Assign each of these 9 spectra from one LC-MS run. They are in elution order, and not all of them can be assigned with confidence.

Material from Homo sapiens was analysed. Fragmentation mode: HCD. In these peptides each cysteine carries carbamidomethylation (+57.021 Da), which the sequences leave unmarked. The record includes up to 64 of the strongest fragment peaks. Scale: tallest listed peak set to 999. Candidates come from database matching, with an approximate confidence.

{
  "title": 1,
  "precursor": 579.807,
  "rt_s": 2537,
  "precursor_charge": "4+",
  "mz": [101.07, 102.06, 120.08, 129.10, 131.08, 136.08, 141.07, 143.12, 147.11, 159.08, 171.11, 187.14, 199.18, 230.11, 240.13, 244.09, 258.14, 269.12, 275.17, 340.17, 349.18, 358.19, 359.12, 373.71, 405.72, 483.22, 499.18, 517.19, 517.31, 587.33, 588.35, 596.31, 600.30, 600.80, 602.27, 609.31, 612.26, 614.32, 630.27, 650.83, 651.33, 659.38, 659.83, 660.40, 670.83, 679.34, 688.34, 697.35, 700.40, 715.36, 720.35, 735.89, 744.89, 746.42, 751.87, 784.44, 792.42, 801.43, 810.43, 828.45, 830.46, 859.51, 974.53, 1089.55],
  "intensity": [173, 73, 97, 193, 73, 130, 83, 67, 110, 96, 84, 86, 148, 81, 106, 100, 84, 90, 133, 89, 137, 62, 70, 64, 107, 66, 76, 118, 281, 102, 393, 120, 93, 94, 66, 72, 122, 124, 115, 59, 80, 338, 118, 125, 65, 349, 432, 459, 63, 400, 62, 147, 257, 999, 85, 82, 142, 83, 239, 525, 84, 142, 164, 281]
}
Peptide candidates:
  EKGGELTLLGTQ(+0.98)DDISAAKQKI [possible]
  EKGGELTLLGTQDDISAAKQ(+0.98)KI [unlikely]
Too few site-determining ions to place the modification firmly.
What each peak is (first sequence):
| m/z | ion |
|---|---|
| 609.31 | y11^2 |
| 688.34 | y13^2 |
| 744.89 | y14^2 |
| 801.43 | y15^2 |
| 258.14 | b2 |
| 614.32 | b6 |
| 715.36 | b7 |
| 358.19 | b7^2 |
| 828.45 | b8 |
| 600.80 | y11-17^2 |
| 651.33 | y12-17^2 |
| 679.34 | y13-18^2 |
| 735.89 | y14-18^2 |
| 792.42 | y15-18^2 |
| 240.13 | b2-18 |
| 483.22 | b5-18 |
| 596.31 | b6-18 |
| 697.35 | b7-18 |
| 349.18 | b7-18^2 |
| 810.43 | b8-18 |
| 405.72 | b8-18^2 |
| 102.06 | a1 |
| 131.08 | internal GT-28 |
| 141.07 | internal GT-18 |
| 143.12 | internal LG-28 |
| 159.08 | internal GT |
| 171.11 | internal LG |
| 230.11 | internal SAA |
| 244.09 | internal GGE |
| 101.07 | imm Q |

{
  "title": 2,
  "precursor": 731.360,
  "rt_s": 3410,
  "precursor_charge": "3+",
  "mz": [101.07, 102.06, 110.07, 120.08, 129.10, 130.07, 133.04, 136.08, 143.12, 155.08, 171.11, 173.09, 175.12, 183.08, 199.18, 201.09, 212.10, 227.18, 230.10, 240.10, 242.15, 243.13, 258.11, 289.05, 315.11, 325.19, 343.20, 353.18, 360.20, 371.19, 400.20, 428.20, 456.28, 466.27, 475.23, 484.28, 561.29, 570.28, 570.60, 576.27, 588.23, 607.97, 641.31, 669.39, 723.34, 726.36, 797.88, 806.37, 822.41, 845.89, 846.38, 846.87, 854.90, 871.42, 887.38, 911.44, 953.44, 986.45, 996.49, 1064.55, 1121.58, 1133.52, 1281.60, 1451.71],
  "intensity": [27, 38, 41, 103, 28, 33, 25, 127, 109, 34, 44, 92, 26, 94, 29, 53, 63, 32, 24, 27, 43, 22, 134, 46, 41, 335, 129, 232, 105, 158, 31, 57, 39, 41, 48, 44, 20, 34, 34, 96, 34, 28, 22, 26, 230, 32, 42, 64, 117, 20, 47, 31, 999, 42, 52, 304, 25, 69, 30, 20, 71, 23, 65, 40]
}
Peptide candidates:
  EAGILPCGLCGKVFTDAN(+0.98)RL [probable]
Intensity explained: 58%
What each peak is:
| m/z | ion |
|---|---|
| 1064.55 | y9 |
| 1121.58 | y10 |
| 561.29 | y10^2 |
| 1281.60 | y11 |
| 641.31 | y11^2 |
| 1451.71 | y13 |
| 726.36 | y13^2 |
| 806.37 | y14^2 |
| 854.90 | y15^2 |
| 911.44 | y16^2 |
| 996.49 | y18^2 |
| 201.09 | b2 |
| 258.11 | b3 |
| 371.19 | b4 |
| 484.28 | b5 |
| 797.88 | y14-17^2 |
| 845.89 | y15-18^2 |
| 846.38 | y15-17^2 |
| 183.08 | b2-18 |
| 240.10 | b3-18 |
| 353.18 | b4-18 |
| 466.27 | b5-18 |
| 723.34 | b7-18 |
| 102.06 | a1 |
| 173.09 | a2 |
| 120.08 | imm F |

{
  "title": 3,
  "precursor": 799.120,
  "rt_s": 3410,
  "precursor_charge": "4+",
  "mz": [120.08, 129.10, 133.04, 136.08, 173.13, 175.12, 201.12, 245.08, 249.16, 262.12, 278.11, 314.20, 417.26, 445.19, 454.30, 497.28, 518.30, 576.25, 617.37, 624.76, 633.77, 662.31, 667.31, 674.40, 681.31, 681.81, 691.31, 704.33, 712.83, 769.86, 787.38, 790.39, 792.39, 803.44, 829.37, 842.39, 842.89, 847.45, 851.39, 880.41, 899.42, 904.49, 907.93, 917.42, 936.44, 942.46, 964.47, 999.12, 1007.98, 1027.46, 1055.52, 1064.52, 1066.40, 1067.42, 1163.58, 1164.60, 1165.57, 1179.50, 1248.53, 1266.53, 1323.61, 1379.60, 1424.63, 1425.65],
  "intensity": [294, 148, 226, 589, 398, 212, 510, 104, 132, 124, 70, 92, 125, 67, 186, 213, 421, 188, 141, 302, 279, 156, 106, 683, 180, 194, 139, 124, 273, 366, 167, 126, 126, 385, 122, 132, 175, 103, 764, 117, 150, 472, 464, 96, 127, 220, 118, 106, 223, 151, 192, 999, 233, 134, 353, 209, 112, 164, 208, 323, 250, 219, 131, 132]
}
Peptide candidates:
  ISDEMSKDCLSILYN(+0.98)TCVCTEGVTKRL [probable]
Intensity explained: 52%
What each peak is:
| m/z | ion |
|---|---|
| 769.86 | y13^2 |
| 851.39 | y14^2 |
| 907.93 | y15^2 |
| 964.47 | y16^2 |
| 1007.98 | y17^2 |
| 1064.52 | y18^2 |
| 1027.46 | y26^3 |
| 201.12 | b2 |
| 445.19 | b4 |
| 1066.40 | b9 |
| 1179.50 | b10 |
| 1266.53 | b11 |
| 633.77 | b11^2 |
| 1379.60 | b12 |
| 842.39 | y14-18^2 |
| 842.89 | y14-17^2 |
| 899.42 | y15-17^2 |
| 1055.52 | y18-18^2 |
| 1248.53 | b11-18 |
| 624.76 | b11-18^2 |
| 681.31 | b12-18^2 |
| 681.81 | b12-17^2 |
| 173.13 | a2 |
| 245.08 | internal DE |
| 314.20 | internal LSI |
| 133.04 | imm C(cam) |
| 136.08 | imm Y |

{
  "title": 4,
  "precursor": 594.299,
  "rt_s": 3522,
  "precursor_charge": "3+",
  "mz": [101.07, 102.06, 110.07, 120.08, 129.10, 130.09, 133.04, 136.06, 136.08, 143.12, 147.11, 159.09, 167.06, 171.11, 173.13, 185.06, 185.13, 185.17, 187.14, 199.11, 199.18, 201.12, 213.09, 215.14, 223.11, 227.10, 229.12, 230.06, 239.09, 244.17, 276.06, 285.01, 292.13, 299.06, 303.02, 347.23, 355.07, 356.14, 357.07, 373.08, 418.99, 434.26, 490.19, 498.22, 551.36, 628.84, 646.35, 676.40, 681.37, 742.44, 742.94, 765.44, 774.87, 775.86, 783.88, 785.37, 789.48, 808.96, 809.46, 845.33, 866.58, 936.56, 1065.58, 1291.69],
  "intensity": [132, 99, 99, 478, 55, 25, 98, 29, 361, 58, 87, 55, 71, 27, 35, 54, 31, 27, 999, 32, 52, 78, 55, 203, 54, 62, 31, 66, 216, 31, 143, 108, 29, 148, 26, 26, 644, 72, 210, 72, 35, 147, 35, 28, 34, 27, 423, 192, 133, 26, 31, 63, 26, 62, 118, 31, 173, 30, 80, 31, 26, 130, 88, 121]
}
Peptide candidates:
  TICDPEEFLKSSLKN [probable]
Intensity explained: 51%
What each peak is:
| m/z | ion |
|---|---|
| 676.40 | y6 |
| 789.48 | y7 |
| 936.56 | y8 |
| 1065.58 | y9 |
| 1291.69 | y11 |
| 646.35 | y11^2 |
| 783.88 | y13^2 |
| 215.14 | b2 |
| 490.19 | b4 |
| 845.33 | b7 |
| 774.87 | y13-18^2 |
| 187.14 | a2 |
| 173.13 | internal SL-28 |
| 199.11 | internal PE-28 |
| 201.12 | internal SL |
| 213.09 | internal DP |
| 227.10 | internal PE |
| 276.06 | internal CD |
| 356.14 | internal PEE |
| 102.06 | imm E |
| 120.08 | imm F |
| 133.04 | imm C(cam) |

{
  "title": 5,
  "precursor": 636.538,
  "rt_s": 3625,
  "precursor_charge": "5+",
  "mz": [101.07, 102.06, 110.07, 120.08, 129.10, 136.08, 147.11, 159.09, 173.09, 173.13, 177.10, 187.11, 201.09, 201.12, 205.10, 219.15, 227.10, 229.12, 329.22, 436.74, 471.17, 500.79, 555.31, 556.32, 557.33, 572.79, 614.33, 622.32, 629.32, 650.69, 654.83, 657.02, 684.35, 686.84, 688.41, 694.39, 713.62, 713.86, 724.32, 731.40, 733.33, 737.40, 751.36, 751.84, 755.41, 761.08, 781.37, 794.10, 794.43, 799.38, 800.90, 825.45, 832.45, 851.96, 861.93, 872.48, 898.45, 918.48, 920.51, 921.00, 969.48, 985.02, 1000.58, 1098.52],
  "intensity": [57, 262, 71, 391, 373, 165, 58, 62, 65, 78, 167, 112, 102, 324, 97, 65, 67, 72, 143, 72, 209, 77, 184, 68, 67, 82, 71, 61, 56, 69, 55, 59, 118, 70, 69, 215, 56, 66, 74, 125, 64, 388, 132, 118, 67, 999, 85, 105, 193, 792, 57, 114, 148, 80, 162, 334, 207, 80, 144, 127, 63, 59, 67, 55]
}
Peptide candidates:
  KSLPEEDVAEIQHAEEFLIKPESKVAKL with an M+1 precursor [possible]
  KSLPEEDVAEIQ(+0.98)HAEEFLIKPESKVAKL [possible]
The extra dalton could be deamidation or an isotope peak.
What each peak is (first sequence):
| m/z | ion |
|---|---|
| 329.22 | b3 |
| 555.31 | b5 |
| 684.35 | b6 |
| 799.38 | b7 |
| 898.45 | b8 |
| 969.48 | b9 |
| 1098.52 | b10 |
| 781.37 | b7-18 |
| 471.17 | internal PEED |
| 101.07 | imm Q |
| 102.06 | imm E |
| 110.07 | imm H |
| 120.08 | imm F |

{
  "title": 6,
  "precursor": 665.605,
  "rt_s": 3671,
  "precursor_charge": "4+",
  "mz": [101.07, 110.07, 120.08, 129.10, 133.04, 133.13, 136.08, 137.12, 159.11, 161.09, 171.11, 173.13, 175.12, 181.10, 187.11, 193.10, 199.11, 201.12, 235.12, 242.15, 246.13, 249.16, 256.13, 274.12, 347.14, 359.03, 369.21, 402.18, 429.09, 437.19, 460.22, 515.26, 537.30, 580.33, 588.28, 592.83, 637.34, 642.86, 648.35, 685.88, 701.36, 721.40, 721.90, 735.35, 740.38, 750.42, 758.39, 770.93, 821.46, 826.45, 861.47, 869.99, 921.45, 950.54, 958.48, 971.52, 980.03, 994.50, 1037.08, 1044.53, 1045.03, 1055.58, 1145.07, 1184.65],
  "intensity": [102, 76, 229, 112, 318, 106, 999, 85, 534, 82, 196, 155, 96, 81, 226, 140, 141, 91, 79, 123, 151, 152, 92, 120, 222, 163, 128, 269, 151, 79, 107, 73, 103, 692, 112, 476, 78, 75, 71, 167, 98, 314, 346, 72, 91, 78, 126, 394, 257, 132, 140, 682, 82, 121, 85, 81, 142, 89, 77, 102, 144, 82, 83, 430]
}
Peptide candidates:
  SVCLQIGYPTVASVPHSIINGYKR [confident]
Intensity explained: 79%
What each peak is:
| m/z | ion |
|---|---|
| 175.12 | y1 |
| 637.34 | y5 |
| 750.42 | y6 |
| 950.54 | y8 |
| 1184.65 | y10 |
| 592.83 | y10^2 |
| 685.88 | y12^2 |
| 721.40 | y13^2 |
| 770.93 | y14^2 |
| 821.46 | y15^2 |
| 869.99 | y16^2 |
| 580.33 | y16^3 |
| 980.03 | y18^2 |
| 187.11 | b2 |
| 347.14 | b3 |
| 460.22 | b4 |
| 588.28 | b5 |
| 701.36 | b6 |
| 758.39 | b7 |
| 921.45 | b8 |
| 861.47 | y16-17^2 |
| 971.52 | y18-17^2 |
| 740.38 | b7-18 |
| 159.11 | a2 |
| 171.11 | internal IG |
| 173.13 | internal TV-28 |
| 181.10 | internal PT-18 |
| 199.11 | internal PT |
| 201.12 | internal TV |
| 235.12 | internal PH |
| 242.15 | internal LQ |
| 246.13 | internal CL-28 |
| 274.12 | internal CL |
| 369.21 | internal PTVA |
| 402.18 | internal CLQ |
| 515.26 | internal CLQI |
| 101.07 | imm Q |
| 110.07 | imm H |
| 133.04 | imm C(cam) |
| 136.08 | imm Y |
| 721.90 | y13^2 13C |

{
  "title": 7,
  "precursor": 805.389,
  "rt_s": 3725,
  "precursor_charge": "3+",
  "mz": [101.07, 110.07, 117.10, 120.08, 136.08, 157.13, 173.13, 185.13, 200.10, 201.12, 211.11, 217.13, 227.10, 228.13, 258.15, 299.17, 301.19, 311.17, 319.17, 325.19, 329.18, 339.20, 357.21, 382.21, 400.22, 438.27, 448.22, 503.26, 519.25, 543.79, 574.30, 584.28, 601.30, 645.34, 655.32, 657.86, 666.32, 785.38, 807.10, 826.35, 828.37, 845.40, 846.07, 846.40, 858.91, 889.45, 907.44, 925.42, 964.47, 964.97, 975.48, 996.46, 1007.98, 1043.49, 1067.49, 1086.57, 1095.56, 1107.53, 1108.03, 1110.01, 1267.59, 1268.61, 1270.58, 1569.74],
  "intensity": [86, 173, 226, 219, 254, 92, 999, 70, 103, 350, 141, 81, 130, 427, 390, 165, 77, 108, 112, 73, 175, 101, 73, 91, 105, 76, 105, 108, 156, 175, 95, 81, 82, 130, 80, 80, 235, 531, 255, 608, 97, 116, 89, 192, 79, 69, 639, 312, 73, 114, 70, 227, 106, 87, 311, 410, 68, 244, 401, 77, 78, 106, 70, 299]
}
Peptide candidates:
  SLGAASNPFPYKAAVCFAESGRN [probable]
Intensity explained: 49%
What each peak is:
| m/z | ion |
|---|---|
| 655.32 | y12^2 |
| 1569.74 | y14 |
| 785.38 | y14^2 |
| 858.91 | y15^2 |
| 907.44 | y16^2 |
| 964.47 | y17^2 |
| 1007.98 | y18^2 |
| 1043.49 | y19^2 |
| 1107.53 | y21^2 |
| 201.12 | b2 |
| 258.15 | b3 |
| 329.18 | b4 |
| 400.22 | b5 |
| 601.30 | b7 |
| 845.40 | b9 |
| 311.17 | b4-18 |
| 382.21 | b5-18 |
| 584.28 | b7-17 |
| 173.13 | a2 |
| 301.19 | a4 |
| 200.10 | internal GAA |
| 120.08 | imm F |
| 136.08 | imm Y |
| 964.97 | y17^2 13C |
| 1108.03 | y21^2 13C |

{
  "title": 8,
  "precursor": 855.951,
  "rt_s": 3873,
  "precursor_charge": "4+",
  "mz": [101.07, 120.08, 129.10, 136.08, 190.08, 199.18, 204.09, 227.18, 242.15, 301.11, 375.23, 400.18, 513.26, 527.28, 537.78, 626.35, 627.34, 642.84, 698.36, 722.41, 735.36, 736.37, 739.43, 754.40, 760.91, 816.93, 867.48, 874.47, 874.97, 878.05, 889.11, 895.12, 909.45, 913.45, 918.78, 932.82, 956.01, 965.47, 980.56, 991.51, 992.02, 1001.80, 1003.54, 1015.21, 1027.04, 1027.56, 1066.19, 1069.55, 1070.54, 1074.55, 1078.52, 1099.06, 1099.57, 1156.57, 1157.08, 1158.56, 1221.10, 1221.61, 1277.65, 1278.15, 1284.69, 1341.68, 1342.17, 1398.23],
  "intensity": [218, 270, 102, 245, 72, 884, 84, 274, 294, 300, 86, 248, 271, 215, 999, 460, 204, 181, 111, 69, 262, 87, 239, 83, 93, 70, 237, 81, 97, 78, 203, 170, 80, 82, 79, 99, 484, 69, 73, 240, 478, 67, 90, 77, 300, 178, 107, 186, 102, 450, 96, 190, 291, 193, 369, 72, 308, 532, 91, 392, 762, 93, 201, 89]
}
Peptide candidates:
  LIDGQVIQLEDGSAAYVQHVPIPKSTGDSLR(+0.98)L [likely]
  LIDGQVIQLEDGSAAYVQ(+0.98)HVPIPKSTGDSLRL [unlikely]
Too few site-determining ions to place the modification firmly.
What each peak is (first sequence):
| m/z | ion |
|---|---|
| 1074.55 | y10 |
| 537.78 | y10^2 |
| 1284.69 | y12 |
| 642.84 | y12^2 |
| 760.91 | y14^2 |
| 874.47 | y16^2 |
| 956.01 | y17^2 |
| 991.51 | y18^2 |
| 1027.04 | y19^2 |
| 1099.06 | y21^2 |
| 1156.57 | y22^2 |
| 1221.10 | y23^2 |
| 1277.65 | y24^2 |
| 1341.68 | y25^2 |
| 1398.23 | y26^2 |
| 227.18 | b2 |
| 527.28 | b5 |
| 626.35 | b6 |
| 739.43 | b7 |
| 867.48 | b8 |
| 980.56 | b9 |
| 722.41 | b7-17 |
| 1278.15 | b24-17^2 |
| 199.18 | a2 |
| 301.11 | internal DGQ |
| 101.07 | imm Q |
| 136.08 | imm Y |
| 874.97 | y16^2 13C |
| 992.02 | y18^2 13C |
| 1099.57 | y21^2 13C |
| 1157.08 | y22^2 13C |
| 1221.61 | y23^2 13C |

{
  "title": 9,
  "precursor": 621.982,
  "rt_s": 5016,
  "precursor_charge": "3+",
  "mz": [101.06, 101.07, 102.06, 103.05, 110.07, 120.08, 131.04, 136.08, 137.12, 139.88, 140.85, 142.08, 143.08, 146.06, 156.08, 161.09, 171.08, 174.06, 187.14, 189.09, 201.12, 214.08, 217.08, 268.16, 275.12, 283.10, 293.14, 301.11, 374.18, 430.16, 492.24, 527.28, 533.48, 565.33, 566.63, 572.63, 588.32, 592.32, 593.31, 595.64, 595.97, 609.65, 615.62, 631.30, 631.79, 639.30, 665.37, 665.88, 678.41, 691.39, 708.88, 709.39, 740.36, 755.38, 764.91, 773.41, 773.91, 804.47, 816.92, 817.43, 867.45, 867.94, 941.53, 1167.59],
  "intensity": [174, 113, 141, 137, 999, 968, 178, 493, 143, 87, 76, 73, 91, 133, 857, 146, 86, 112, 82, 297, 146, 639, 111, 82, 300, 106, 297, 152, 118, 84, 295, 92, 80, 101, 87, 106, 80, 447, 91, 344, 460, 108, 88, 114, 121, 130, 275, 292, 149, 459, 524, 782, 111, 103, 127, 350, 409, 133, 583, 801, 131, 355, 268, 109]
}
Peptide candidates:
  (+43.01)-STSESFIQHIVSLVHH [confident]
Intensity explained: 65%
What each peak is:
| m/z | ion |
|---|---|
| 156.08 | y1 |
| 293.14 | y2 |
| 592.32 | y5 |
| 691.39 | y6 |
| 804.47 | y7 |
| 941.53 | y8 |
| 665.37 | y11^2 |
| 708.88 | y12^2 |
| 773.41 | y13^2 |
| 816.92 | y14^2 |
| 867.45 | y15^2 |
| 131.04 | b1 |
| 275.12 | y2-18 |
| 764.91 | y13-17^2 |
| 214.08 | b2-18 |
| 301.11 | b3-18 |
| 430.16 | b4-18 |
| 103.05 | a1 |
| 161.09 | internal TS-28 |
| 171.08 | internal TS-18 |
| 189.09 | internal TS |
| 201.12 | internal SL |
| 217.08 | internal SE |
| 101.07 | imm Q |
| 102.06 | imm E |
| 110.07 | imm H |
| 120.08 | imm F |
| 665.88 | y11^2 13C |
| 709.39 | y12^2 13C |
| 773.91 | y13^2 13C |